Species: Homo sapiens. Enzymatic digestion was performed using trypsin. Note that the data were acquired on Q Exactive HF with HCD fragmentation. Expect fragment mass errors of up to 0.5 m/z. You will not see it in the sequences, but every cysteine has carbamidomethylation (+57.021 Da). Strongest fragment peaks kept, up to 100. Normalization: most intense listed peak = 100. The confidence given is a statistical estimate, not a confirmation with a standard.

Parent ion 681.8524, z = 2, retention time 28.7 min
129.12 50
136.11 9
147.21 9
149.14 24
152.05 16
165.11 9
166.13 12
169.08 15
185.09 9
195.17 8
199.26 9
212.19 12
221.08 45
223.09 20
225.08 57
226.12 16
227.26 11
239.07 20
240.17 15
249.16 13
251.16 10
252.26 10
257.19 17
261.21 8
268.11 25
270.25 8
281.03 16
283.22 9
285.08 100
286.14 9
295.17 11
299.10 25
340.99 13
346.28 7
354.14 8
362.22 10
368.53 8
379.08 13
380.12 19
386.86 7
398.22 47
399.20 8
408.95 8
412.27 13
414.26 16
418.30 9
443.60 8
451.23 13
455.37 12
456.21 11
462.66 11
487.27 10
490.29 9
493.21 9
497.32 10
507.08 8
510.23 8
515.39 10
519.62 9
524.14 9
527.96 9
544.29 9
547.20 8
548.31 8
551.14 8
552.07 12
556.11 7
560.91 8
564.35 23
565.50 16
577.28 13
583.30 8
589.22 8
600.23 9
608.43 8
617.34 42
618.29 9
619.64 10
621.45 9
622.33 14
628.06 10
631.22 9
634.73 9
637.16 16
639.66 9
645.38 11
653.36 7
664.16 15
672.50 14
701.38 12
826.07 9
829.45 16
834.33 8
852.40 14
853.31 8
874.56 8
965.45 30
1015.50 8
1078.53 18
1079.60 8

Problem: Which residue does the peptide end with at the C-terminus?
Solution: K (lysine).

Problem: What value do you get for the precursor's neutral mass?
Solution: In daltons, 1361.690, from (m/z − 1.00728) × 2.

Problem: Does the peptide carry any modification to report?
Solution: No, there is none to report.

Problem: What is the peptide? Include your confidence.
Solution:
* FHILSSTSQTNK, 99%

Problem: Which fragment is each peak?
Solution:
y1-H2O: 129.12
y1: 147.21
a2: 257.19
y2: 261.21
b2: 285.08
y3: 362.22
b3-H2O: 380.12
b3: 398.22
b3 iso1: 399.20
y4: 490.29
b4-H2O: 493.21
y5: 577.28
y8-H2O: 834.33
y8: 852.40
y8 iso1: 853.31
y9: 965.45
y10: 1078.53
y10 iso1: 1079.60

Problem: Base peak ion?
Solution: m/z 285.08 is labelled b2, which refers to the first 2 residues (FH), charge 1+.